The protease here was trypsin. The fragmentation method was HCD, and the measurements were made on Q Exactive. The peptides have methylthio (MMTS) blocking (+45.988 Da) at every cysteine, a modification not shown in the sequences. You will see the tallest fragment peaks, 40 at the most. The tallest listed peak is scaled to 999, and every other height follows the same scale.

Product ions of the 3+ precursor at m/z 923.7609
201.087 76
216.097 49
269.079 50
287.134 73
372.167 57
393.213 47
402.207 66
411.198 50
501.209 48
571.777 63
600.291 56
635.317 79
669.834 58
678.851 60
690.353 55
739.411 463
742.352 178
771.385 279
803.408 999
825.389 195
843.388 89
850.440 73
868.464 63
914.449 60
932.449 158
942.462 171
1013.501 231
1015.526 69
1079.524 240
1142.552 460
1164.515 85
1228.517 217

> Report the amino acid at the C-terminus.
It is lysine (K).

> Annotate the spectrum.
393.213 [y3 +M(+15.99)VK], 635.317 [y5 +NQ], 803.408 [y7 +PA], 402.207 [y7++], 932.449 [y8 +E], 1079.524 [y9 +F], 1228.517 [y10 +C], 372.167 [b3 +AYH], 501.209 [b4 +E], 742.352 [b6 +QL], 843.388 [b7 +T], 942.462 [b8 +V], 1013.501 [b9 +A], 1142.552 [b10 +E], 571.777 [b10++], 678.851 [b12++ +IT], 771.385 [b14++ +NA], 739.411 [y7-CH4SO], 914.449 [y8-H2O], 1015.526 [y9-CH4SO], 1164.515 [y10-CH4SO], 825.389 [b7-H2O], 669.834 [b12-H2O++], 201.087 [int(AE)], 216.097 [int(TN)], 287.134 [int(TNA)], 411.198 [int(PANQ)]

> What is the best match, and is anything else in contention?
AYHEQLTVAEITNACFEPANQM(+15.99)VK
Est. probability: 99%
Other possibilities: none close

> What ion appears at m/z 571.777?
The peak at m/z 571.777 comes from b10++, that is, the first 10 residues (AYHEQLTVAE), charge 2+.

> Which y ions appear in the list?
y3, y5, y7, y8, y9 and y10.